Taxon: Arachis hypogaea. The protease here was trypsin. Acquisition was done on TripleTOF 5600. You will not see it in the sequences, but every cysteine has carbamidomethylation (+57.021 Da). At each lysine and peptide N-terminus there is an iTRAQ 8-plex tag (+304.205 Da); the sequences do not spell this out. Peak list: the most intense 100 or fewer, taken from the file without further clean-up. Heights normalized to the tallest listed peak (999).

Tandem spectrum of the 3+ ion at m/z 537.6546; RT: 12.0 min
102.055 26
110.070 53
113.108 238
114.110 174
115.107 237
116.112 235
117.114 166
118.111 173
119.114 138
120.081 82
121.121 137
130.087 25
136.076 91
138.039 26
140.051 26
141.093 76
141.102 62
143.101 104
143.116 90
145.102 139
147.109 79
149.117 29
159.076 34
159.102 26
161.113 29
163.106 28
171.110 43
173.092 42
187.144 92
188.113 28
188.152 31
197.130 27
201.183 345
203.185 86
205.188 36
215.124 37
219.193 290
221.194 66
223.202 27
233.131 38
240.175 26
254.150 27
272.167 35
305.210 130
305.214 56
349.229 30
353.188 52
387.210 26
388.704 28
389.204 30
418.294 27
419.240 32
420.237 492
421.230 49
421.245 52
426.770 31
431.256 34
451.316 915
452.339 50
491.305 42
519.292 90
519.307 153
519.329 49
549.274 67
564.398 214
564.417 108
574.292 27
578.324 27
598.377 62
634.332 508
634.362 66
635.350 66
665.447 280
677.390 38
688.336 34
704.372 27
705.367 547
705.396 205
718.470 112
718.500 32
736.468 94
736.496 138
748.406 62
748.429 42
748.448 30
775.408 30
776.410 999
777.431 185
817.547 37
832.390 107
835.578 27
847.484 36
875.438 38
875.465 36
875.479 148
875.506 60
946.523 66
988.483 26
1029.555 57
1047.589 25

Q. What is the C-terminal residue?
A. K, lysine.

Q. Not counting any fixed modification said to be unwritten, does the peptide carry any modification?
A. Yes, as follows: deamidation on N3.

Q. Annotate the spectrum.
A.
y1	451.316
y2	564.398
y3	665.447
y4	736.496
b1	420.237
b2	519.307
b3	634.332
b4	705.367
b5	776.410
b6	875.479
b7	946.523
y4-H2O	718.470
y5-H2O	817.547
b4-NH3	688.336
b8-H2O	1029.555
a2	491.305
a6	847.484
internal AT	173.092
cleaved tag	305.214
reporter	113.108
reporter	114.110
reporter	115.107
reporter	116.112
reporter	117.114
reporter	118.111
reporter	119.114
reporter	121.121
b1 iso1	421.245

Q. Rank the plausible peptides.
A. DVN(deam)AAVATIK
P(correct): 0.99

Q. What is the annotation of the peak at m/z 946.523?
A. Peak at m/z 946.523, assigned b7: the first 7 residues (DVNAAVA), charge 1+.